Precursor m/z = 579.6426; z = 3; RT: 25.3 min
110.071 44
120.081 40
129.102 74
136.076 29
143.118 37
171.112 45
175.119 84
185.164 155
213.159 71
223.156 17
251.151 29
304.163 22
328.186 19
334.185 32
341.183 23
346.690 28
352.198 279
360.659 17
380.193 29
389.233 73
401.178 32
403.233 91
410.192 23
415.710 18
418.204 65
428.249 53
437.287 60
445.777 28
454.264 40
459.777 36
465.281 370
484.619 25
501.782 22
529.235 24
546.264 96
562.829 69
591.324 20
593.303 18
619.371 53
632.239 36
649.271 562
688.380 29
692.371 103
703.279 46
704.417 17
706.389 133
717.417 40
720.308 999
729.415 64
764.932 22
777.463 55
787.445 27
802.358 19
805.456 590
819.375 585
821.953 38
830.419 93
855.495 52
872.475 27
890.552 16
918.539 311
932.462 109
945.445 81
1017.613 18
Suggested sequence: ITHIPSGVIVACQNER, confident
Mods: none | Theoretical neutral mass: 1735.9039 Da | Precursor mass error: +1.2 ppm | Share of listed intensity explained: 82% | Bonds covered: 11 of 15 | Precursor neutral mass: 1735.906 Da
Fragment annotation: imm(H) 110.071 | int VA-CO 143.118 | int VA 171.112 | y1 175.119 | int VI-CO 185.164 | int VI 213.159 | int HI-CO 223.156 | int HI 251.151 | y2 304.163 | b3-H2O 334.185 | int PSGV 341.183 | b3 352.198 | y6++ 360.659 | y3-NH3 401.178 | b8++ 403.233 | y7++ 410.192 | y3 418.204 | a4 437.287 | int PSGVI 454.264 | b9++ 459.777 | b4 465.281 | y4-NH3 529.235 | y4 546.264 | y5-NH3 632.239 | y5 649.271 | b7-H2O 688.380 | y6-NH3 703.279 | b7 706.389 | y6 720.308 | a8 777.463 | b8-H2O 787.445 | y7-NH3 802.358 | b8 805.456 | y7 819.375 | b9 918.539 | y8 932.462 | b10 1017.613

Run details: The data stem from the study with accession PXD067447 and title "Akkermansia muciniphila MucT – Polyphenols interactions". The sample was prepared from Akkermansia muciniphila ATCC BAA-835. Conditions of this sample: strain: MucT (ATCC BAA-835); material: cells; medium: basal medium; treatment: vehicle control; time: 21 h. The sample was digested using trypsin. Measured on Orbitrap Exploris 480 (HCD).